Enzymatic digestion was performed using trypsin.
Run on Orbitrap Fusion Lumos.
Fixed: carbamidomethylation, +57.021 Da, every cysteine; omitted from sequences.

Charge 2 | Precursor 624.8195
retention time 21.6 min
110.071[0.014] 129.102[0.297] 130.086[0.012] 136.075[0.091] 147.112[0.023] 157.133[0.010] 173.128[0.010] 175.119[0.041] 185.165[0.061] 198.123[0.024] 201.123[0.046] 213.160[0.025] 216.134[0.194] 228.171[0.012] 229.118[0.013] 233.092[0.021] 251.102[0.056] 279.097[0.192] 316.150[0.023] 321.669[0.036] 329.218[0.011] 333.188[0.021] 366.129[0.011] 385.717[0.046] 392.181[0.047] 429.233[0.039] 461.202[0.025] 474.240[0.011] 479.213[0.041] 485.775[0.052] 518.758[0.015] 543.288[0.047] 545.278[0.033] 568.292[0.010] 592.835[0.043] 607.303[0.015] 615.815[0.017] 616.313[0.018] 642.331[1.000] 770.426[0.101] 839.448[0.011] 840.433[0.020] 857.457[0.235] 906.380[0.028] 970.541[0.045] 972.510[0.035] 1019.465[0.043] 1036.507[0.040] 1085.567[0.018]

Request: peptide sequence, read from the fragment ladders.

Neutral mass 1247.624 Da (precursor m/z 624.8195, 2+).

y series, read from the C-terminus, beginning at water plus a proton (19.018):
y1 175.119: +156.101 = R
y? 474.240: +299.121 = an open gap
y? 545.278: +71.038 = A
y? 642.331: +97.053 = P
y? 770.426: +128.095 = K
y? 857.457: +87.031 = S
y? 970.541: +113.084 = L/I
y? 1085.567: +115.026 = D
Whole peptide (MH+) minus the last y ion: 163.06 = Y

b ladder, read from the N-terminal end, beginning with a proton (1.007):
b2 279.097: +278.090 = possibly D + Y, or F + M, or M + M(+15.99) (order not shown)
b3 392.181: +113.084 = L/I
b4 479.213: +87.032 = S
b5 607.303: +128.090 = K

Result: YDLSKPA[299.121]R, incomplete where a mass is shown. Read L as L or I.

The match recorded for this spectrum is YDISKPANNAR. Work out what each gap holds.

The gap of 299.121 is NNA, calculated 299.123.
The whole peptide comes to 1247.626 Da, against 1247.624 measured.

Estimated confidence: high
Assigned peaks: y1 at 175.119; y4 at 474.240; y5 at 545.278; y6 at 642.331; y6(2+) at 321.669; y7 at 770.426; y7(2+) at 385.717; y8 at 857.457; y8(2+) at 429.233; y9 at 970.541; y9(2+) at 485.775; y10 at 1085.567; y10(2+) at 543.288; b2 at 279.097; b3 at 392.181; b4 at 479.213; b5 at 607.303; y8-H2O at 839.448; y8-NH3 at 840.433; b4-H2O at 461.202; a2 at 251.102; prec-H2O(2+) at 615.815; IS-CO internal at 173.128; SK-H2O internal at 198.123; IS internal at 201.123; SK internal at 216.134; DI internal at 229.118; DIS internal at 316.150; ISK internal at 329.218; Y immonium at 136.075; prec-H2O(2+) 13C at 616.313